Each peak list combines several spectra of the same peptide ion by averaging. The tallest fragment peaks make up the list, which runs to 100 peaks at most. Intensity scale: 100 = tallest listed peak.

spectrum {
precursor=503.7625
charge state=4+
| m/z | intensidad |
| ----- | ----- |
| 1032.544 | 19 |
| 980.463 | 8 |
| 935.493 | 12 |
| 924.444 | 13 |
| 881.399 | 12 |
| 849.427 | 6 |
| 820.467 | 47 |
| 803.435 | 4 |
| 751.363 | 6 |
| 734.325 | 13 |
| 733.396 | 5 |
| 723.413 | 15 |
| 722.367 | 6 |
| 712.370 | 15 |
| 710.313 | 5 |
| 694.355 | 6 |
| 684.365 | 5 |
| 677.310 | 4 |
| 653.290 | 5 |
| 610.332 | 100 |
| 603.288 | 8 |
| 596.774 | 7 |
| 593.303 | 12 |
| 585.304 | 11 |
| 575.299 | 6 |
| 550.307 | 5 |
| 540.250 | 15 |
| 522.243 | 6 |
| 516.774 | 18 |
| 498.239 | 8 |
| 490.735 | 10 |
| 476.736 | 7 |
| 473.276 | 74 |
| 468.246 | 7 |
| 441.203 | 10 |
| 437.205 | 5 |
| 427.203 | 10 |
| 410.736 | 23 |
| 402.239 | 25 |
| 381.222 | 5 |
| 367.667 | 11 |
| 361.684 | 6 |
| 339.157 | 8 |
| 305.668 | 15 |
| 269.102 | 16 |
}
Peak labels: 402.24 -> y(4), 473.28 -> y(5), 610.33 -> y(6), 305.67 -> y(6)++, 723.41 -> y(7), 820.47 -> y(8), 410.74 -> y(8)++, 935.49 -> y(9), 468.25 -> y(9)++, 1032.54 -> y(10), 516.77 -> y(10)++, 269.10 -> b(2), 540.25 -> b(5), 677.31 -> b(6), 339.16 -> b(6)++, 734.33 -> b(7), 367.67 -> b(7)++, 881.40 -> b(8), 441.20 -> b(8)++, 980.46 -> b(9), 490.74 -> b(9)++, 596.77 -> b(11)++, 593.30 -> y(6)-NH3, 803.44 -> y(8)-NH3, 522.24 -> b(5)-H2O
Best hit: MHTLGHGFVPDPIHAGGLR
Estimated probability: 99%
Elemental formula: C90H138N28O23S; Calculated monoisotopic mass: 2011.0210 Da; Explained intensity: 77%; Bond coverage: 12 of 18; Stretches of unproven order: M1-H2, T3-G5, G16-R19

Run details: The analysed material came from Zea mays. Note that fragmentation was by CID.